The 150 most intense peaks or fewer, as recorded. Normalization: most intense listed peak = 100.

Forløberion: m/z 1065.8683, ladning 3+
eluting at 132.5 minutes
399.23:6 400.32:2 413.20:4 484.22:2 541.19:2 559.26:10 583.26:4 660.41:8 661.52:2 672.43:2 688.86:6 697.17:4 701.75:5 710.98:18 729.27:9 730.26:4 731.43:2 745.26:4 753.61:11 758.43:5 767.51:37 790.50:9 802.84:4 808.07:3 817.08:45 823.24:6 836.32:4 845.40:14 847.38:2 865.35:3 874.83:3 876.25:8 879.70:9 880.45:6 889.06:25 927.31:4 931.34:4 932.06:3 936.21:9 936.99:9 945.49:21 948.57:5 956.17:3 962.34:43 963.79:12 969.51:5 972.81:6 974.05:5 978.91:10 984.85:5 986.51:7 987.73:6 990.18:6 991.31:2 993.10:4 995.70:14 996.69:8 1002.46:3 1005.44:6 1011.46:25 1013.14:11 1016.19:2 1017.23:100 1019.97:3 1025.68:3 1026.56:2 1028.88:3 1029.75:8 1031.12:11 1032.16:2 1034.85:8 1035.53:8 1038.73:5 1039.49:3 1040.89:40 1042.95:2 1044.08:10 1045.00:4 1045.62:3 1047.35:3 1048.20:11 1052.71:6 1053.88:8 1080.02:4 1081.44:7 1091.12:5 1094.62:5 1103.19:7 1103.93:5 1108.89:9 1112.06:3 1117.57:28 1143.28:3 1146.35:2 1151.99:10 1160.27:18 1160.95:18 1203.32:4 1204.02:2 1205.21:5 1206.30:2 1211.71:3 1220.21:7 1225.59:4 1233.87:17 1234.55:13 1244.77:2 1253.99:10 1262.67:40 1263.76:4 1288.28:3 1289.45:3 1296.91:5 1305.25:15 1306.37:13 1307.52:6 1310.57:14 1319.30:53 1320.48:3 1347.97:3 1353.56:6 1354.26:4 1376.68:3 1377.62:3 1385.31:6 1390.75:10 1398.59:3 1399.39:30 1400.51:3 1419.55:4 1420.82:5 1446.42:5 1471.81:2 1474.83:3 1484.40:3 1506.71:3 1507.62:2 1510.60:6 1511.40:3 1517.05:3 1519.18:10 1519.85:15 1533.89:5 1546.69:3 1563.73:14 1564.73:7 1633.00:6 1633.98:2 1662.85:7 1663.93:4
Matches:
  (tmt)-GLTC(cam)EGDK(tmt)TIVGSITNTNFGIC(cam)HDAG: very high, 99%
Precursor error: +2.8 ppm; Cleavages seen: 16 of 25; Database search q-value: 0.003; Protein's organism: Homo sapiens; Peptide ends: one end was not made by the enzyme
Peak labels: 559.26 y5, 729.27 y7, 730.26 y7 isotope, 753.61 y14++, 767.51 b10++, 790.50 b5, 817.08 b11++, 845.40 b12++, 847.38 b6, 876.25 y8, 889.06 b13++, 936.99 b14-NH3++ or b14-H2O++, 945.49 b14++, 962.34 b7, 978.91 b23+++, 1017.23 b24+++, 1040.89 b25+++, 1044.08 b16-H2O++, 1117.57 y19++, 1151.99 b18-NH3++ or b18-H2O++, 1160.95 b18++, 1233.87 b19++, 1253.99 b20-NH3++ or b20-H2O++, 1262.67 b20++, 1310.57 b21-NH3++ or b21-H2O++, 1319.30 b21++, 1399.39 b22++, 1419.55 y13, 1563.73 y15, 1564.73 y15 isotope

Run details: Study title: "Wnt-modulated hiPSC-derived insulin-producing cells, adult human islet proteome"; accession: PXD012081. Organism: Homo sapiens. Conditions of this sample: run type: fraction series; material: hiPSC-derived pancreatic endocrine cells and adult pancreatic islets (mixed in TMT pool); extract: basic pH reversed-phase peptide fraction. Protease for the digest: trypsin. The fragmentation method was CID, and the measurements were made on Orbitrap Fusion. Expect fragment mass errors of up to 0.5 m/z.